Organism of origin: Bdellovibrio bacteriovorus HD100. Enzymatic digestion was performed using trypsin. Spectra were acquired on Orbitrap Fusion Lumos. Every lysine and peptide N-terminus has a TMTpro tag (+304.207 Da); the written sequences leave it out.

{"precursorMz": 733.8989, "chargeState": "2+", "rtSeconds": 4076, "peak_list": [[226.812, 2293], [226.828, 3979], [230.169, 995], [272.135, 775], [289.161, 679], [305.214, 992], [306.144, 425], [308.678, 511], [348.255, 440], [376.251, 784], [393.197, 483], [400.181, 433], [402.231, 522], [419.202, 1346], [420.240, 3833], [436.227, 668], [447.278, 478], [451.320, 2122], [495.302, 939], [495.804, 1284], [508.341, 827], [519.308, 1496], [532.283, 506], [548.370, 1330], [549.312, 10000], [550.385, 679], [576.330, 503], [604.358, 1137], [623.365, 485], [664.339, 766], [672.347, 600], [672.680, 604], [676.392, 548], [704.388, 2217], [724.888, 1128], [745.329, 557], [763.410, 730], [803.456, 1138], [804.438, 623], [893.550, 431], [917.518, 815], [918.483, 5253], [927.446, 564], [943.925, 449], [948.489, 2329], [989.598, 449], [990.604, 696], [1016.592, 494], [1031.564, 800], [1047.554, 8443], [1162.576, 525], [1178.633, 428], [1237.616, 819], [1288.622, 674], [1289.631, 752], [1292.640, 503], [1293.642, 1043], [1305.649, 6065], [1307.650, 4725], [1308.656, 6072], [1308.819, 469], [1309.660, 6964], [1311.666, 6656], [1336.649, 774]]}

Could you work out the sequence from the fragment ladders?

The precursor appears at m/z 733.8989 with charge 2+; its neutral mass is 1465.783 Da.

y ladder as read from the C-terminus, with water plus a proton (19.018) as the base:
y? 289.161: +270.143 = perhaps N + R (order unknown)
y? 436.227: +147.066 = F
y? 549.312: +113.085 = L/I
y? 664.339: +115.027 = D
y? 763.410: +99.071 = V
y? 948.489: +185.079 = perhaps A + N, or G + Q (order unknown)
y? 1047.554: +99.065 = V
Delta mass, final y ion to intact peptide (MH+): 419.24 = D with the terminal +304.21

b ions: N-terminus first, starting mass one proton (1.007):
b1 420.240: +419.233 = D with the terminal +304.21
b2 519.308: +99.068 = V
b3 576.330: +57.022 = G
b4 704.388: +128.058 = Q
b5 803.456: +99.068 = V
b6 918.483: +115.027 = D
b7 1031.564: +113.081 = L/I
b8 1178.633: +147.069 = F
Last b -> MH+ - H2O (whole peptide): 270.15 = perhaps N + R (order unknown)

The steps fix DVGQVDLF<gap 270.143>, where a mass stands for residues that they leave open. L stands for leucine or isoleucine, which have the same mass.

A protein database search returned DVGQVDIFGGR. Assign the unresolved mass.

- GGR: calculated 270.144, observed 270.143
Calculated mass 1465.785 Da; observed 1465.783 Da.

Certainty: 99%
Peak annotations:
| m/z | ion |
|---|---|
| 549.31 | y5 |
| 1047.55 | y10 |
| 918.48 | b6 |
| 420.24 | b1 |
| 948.49 | y9 |
| 704.39 | b4 |
| 519.31 | b2 |
| 419.20 | y4-NH3 |
| 803.46 | b5 |
| 724.89 | prec-H2O++ |
| 305.21 | whole tag |
| 1031.56 | b7 |
| 272.14 | y3-NH3 |
| 664.34 | y6 |
| 763.41 | y7 |
| 289.16 | y3 |
| 436.23 | y4 |
| 676.39 | a4 |
| 532.28 | y5-NH3 |
| 576.33 | b3 |
| 400.18 | GQVD internal |
| 1178.63 | b8 |